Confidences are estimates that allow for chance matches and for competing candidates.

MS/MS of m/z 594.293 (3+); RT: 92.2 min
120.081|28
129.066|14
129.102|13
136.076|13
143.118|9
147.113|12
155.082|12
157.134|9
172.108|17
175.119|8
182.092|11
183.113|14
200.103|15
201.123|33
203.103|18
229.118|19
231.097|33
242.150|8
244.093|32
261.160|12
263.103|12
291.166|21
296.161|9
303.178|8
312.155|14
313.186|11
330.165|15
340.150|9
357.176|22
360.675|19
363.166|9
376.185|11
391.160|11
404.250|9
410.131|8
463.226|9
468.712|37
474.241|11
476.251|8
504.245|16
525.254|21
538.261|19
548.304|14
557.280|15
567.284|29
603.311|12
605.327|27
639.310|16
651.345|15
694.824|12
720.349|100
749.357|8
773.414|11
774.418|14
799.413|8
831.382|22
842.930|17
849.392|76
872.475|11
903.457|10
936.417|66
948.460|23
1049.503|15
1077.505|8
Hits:
  GADFLVTEVEN[+0.9840]GGSLGSK 0.99
Mods: deamidation on N11; Formula: C76H121N19O30; Intensity explained: 45%; Backbone bonds with an ion: 14 of 17; Source protein: Pyruvate kinase PKM (PKM, P14618); Location: 189-206; Organism: Homo sapiens
Fragment assignments: 120.081 immonium F | 129.066 b2 | 129.102 y1-H2O | 147.113 y1 | 244.093 b3 | 291.166 y3 | 312.155 VTE-H2O internal | 330.165 VTE internal | 360.675 y8++ | 363.166 a4 | 376.185 DFL internal | 391.160 b4 | 404.250 y4 | 476.251 a5 | 504.245 b5 | 548.304 y6 | 603.311 b6 | 605.327 y7 | 639.310 y13++ | 720.349 y8 | 831.382 y9-H2O | 849.392 y9 | 948.460 y10 | 1077.505 y11

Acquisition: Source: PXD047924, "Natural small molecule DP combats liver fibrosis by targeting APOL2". The sample under study is from Homo sapiens. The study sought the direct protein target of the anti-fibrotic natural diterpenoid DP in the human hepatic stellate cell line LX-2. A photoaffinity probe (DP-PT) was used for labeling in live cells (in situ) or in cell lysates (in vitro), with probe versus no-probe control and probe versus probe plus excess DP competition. Digestion of the proteins employed trypsin. Acquisition details: instrument Q Exactive, fragmentation HCD.